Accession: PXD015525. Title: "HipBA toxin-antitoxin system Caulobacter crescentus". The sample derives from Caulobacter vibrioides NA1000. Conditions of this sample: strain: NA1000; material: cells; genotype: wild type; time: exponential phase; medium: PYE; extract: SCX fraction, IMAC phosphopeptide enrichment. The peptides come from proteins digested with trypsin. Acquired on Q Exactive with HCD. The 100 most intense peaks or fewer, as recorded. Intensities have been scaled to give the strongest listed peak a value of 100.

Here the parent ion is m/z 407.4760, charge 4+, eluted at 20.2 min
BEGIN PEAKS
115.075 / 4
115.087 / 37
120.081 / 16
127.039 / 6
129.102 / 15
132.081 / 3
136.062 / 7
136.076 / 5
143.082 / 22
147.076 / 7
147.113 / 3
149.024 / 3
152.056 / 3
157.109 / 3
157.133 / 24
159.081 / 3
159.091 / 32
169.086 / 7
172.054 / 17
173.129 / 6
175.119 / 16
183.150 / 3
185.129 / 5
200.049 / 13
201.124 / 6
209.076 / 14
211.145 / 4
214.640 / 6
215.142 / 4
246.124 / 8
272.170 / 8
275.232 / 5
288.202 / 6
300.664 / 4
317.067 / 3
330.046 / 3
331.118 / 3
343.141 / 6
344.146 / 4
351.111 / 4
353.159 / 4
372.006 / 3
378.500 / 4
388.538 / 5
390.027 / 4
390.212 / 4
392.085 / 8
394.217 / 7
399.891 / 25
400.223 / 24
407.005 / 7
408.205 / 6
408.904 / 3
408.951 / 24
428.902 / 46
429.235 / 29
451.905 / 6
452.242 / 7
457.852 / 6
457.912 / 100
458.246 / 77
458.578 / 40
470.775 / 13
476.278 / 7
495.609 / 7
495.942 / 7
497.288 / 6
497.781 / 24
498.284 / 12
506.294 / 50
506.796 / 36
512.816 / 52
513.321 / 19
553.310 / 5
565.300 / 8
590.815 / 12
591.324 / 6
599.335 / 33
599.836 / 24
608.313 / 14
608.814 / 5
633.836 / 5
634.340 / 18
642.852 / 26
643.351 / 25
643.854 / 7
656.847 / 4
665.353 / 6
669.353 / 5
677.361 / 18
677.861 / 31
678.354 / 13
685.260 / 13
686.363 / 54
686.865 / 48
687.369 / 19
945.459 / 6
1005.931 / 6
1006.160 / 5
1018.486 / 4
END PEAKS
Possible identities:
  AAISSWAALRGDRPR, probability 99%
Formula: C70H115N25O20
Calculated monoisotopic mass: 1625.8750 Da
Taxon: Caulobacter vibrioides
Observed mass: 1625.875 Da
Peak assignments:
175.119,y1
272.170,y2
214.640,y3 2+
300.664,y5 2+
470.775,y8 2+
506.294,y9 2+
599.335,y10 2+
399.891,y10 3+
642.852,y11 2+
428.902,y11 3+
686.363,y12 2+
457.912,y12 3+
495.609,y13 3+
143.082,b2
157.109,y1-H2O
497.288,y9-H2O 2+
497.781,y9-NH3 2+
590.815,y10-NH3 2+
634.340,y11-NH3 2+
677.361,y12-H2O 2+
669.353,b13-H2O 2+
115.087,a2
157.133,int AI-CO
173.129,int IS-CO
185.129,int AI
201.124,int IS
159.091,imm W
400.223,y10 3+ isotope
429.235,y11 3+ isotope
458.246,y12 3+ isotope
458.578,y12 3+ 2nd isotope
495.942,y13 3+ isotope
498.284,y9-NH3 2+ isotope
506.796,y9 2+ isotope
599.836,y10 2+ isotope
643.351,y11 2+ isotope
643.854,y11 2+ 2nd isotope
686.865,y12 2+ isotope
687.369,y12 2+ 2nd isotope